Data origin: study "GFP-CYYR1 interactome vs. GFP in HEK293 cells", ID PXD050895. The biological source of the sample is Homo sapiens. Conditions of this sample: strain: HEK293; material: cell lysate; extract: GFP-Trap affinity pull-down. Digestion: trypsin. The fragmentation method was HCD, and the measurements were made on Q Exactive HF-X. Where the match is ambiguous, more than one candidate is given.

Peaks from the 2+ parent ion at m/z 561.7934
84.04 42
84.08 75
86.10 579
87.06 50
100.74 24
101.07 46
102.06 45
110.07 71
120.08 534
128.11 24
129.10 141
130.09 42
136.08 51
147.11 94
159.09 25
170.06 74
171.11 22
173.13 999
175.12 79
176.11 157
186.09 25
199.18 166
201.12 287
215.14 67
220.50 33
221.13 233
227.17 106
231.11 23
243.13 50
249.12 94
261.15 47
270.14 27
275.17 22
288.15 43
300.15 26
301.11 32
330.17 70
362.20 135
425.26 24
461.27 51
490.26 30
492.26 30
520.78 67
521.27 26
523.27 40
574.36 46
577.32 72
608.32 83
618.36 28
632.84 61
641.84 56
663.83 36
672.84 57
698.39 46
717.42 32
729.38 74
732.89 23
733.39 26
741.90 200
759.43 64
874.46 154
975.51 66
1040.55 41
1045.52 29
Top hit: FTDGQLVSQK - near certain
Theoretical neutral mass: 1121.5717 Da; Precursor mass error: +0.5 ppm; Share of listed intensity explained: 40%; Backbone bonds with an ion: 8 of 9; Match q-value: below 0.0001; Protein: Egl nine homolog 1 (EGLN1, Q9GZT9); Position in protein: 235-244; Observed mass: 1121.572 Da; Stretches of unproven order: G4-Q5
Ions assigned: y1 (147.11); y2 (275.17); y3 (362.20); y4 (461.27); y5 (574.36); y7 (759.43); y8 (874.46); y9 (975.51); b2 (249.12); y1-H2O (129.10); y1-NH3 (130.09); b2-H2O (231.11); a2 (221.13); internal DGQ (301.11); imm Q-NH3 (84.04); imm K-NH3 (84.08); imm L/I (86.10); imm Q (101.07); imm F (120.08)